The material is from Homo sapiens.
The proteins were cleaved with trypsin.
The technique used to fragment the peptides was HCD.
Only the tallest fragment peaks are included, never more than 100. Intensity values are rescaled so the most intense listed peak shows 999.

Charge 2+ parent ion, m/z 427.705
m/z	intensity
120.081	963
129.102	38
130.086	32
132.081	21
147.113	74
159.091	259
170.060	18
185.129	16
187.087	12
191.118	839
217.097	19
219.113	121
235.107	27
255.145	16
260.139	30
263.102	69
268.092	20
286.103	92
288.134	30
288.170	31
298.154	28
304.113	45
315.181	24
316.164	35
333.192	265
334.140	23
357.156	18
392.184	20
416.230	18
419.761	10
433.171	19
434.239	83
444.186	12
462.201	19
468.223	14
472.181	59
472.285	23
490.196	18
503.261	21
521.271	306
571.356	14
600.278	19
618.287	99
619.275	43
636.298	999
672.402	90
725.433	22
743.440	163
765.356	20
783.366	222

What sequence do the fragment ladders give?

A neutral mass of 853.395 Da follows from the precursor at m/z 427.705 with charge 2+.

y ions in order from the C-terminus, measured from water plus a proton (19.018):
y1 147.113: +128.095 = K
y2 333.192: +186.079 = W
y3 434.239: +101.047 = T
y4 521.271: +87.032 = S
y5 636.298: +115.027 = D
y6 783.366: +147.068 = F
What remains between the final y ion and the whole peptide (MH+)? 71.04 = A

b ions: N-terminus first, starting mass one proton (1.007):
b2 219.113: +218.106 = a gap (could be A + F, in either order)
b3 334.140: +115.027 = D

Peptide match AFDSTWK; calc. mass 853.397 Da.

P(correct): 99%
Peaks accounted for:
y5+	636.298
F immonium	120.081
a2+	191.118
y4+	521.271
y2+	333.192
W immonium	159.091
y6+	783.366
b2+	219.113
y5-H2O+	618.287
internal DST-H2O	286.103
y3+	434.239
y1+	147.113
internal FD	263.102
internal DST	304.113
y5-NH3+	619.275
y1-H2O+	129.102
y2-NH3+	316.164
y1-NH3+	130.086
internal TW-CO	260.139
internal TW	288.134
internal FD-CO	235.107
y2-H2O+	315.181
b3+	334.140
y4-H2O+	503.261
y6++	392.184
y6-H2O+	765.356
y3-H2O+	416.230
internal DSTW	490.196